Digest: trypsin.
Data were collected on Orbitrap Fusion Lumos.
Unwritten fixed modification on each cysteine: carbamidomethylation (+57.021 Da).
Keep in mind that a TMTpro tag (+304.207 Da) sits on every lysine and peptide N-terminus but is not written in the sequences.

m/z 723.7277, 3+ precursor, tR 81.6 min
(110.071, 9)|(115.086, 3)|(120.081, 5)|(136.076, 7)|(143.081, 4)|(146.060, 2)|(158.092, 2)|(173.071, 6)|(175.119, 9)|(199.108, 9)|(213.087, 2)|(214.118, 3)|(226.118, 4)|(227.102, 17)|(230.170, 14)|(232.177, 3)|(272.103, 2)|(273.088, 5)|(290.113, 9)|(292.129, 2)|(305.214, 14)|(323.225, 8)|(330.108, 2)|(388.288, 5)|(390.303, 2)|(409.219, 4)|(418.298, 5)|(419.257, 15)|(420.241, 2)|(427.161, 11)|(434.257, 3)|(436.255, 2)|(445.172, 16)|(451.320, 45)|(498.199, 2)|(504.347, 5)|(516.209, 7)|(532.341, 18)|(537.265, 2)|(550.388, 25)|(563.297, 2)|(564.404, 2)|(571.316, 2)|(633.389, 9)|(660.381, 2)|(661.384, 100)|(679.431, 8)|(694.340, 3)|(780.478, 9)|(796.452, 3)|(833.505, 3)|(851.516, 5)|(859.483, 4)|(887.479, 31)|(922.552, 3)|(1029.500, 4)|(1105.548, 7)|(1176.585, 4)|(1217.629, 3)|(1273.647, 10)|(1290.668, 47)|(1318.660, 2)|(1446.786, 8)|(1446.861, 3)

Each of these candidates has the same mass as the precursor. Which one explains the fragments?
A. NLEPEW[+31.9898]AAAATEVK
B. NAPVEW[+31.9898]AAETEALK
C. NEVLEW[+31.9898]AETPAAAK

A.

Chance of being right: 90%
Peak identities: internal AA-28 at 115.086 | internal AA at 143.081 | internal EP-28 at 199.108 | internal AAA at 214.118 | internal EP at 227.102 | internal W[+31.9898]A at 290.113 | tag ion at 305.214 | b_1 at 419.257 | internal PEW[+31.9898]-18 at 427.161 | internal PEW[+31.9898] at 445.172 | y_1 at 451.320 | a_2 at 504.347 | internal PEW[+31.9898]A at 516.209 | b_2 at 532.341 | y_2 at 550.388 | a_3 at 633.389 | b_3 at 661.384 | y_3 at 679.431 | y_4 at 780.478 | y_5-18 at 833.505 | y_5 at 851.516 | a_5 at 859.483 | b_5 at 887.479 | y_6 at 922.552 | b_6 at 1105.548 | b_7 at 1176.585 | a_9 at 1290.668 | b_9 at 1318.660